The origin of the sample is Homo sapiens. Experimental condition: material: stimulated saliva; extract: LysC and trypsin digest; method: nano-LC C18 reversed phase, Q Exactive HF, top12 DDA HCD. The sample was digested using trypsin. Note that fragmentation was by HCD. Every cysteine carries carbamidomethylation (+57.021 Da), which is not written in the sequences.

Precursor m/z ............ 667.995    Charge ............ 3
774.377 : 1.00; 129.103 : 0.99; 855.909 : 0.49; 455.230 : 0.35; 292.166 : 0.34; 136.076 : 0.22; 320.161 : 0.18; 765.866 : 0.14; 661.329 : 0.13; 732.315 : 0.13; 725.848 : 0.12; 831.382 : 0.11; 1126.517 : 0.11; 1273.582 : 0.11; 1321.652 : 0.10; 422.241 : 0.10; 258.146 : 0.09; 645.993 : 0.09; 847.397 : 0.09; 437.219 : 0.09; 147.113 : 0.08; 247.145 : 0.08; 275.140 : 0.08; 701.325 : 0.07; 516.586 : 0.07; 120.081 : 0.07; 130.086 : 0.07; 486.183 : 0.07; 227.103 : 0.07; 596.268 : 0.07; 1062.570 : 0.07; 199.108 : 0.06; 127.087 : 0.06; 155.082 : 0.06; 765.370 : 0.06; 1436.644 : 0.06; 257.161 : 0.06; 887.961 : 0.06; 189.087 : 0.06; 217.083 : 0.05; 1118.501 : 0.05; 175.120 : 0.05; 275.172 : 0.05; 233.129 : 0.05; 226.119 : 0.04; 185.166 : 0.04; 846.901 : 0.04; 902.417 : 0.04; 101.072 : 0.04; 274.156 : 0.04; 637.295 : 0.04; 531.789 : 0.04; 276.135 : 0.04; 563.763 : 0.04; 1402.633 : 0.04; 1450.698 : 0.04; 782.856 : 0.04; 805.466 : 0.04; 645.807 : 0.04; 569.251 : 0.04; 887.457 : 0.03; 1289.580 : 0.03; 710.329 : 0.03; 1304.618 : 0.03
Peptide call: YKYPEGSDQERQVFQK
Estimated confidence: 99%
Matched intensity: 75%
Cleavages seen: 9 of 15
Organism: Homo sapiens
Neutral mass: 2000.963 Da
Order taken from the database: Y1-K2, G6-D8, Q9-E10, R11-V13
Assignments: imm(Q) (101.072), imm(F) (120.081), y1-H2O+ (129.103), y1-NH3+ (130.086), imm(Y) (136.076), y1+ (147.113), int PE-CO (199.108), int PE (227.103), int VF (247.145), y2-H2O+ (257.161), y2-NH3+ (258.146), b2-H2O+ (274.156), b2-NH3+ (275.140), y2+ (275.172), int FQ (276.135), b2+ (292.166), y3+ (422.241), b3-H2O+ (437.219), b3+ (455.230), int PEGSD (486.183), y13+++ (516.586), y8++ (531.789), y11++ (661.329), y12++ (725.848), y13-H2O++ (765.370), y13-NH3++ (765.866), y13++ (774.377), y6+ (805.466), y14-H2O++ (846.901), y14-NH3++ (847.397), y14++ (855.909), y8+ (1062.570), y11-NH3+ (1304.618), y11+ (1321.652), y12+ (1450.698)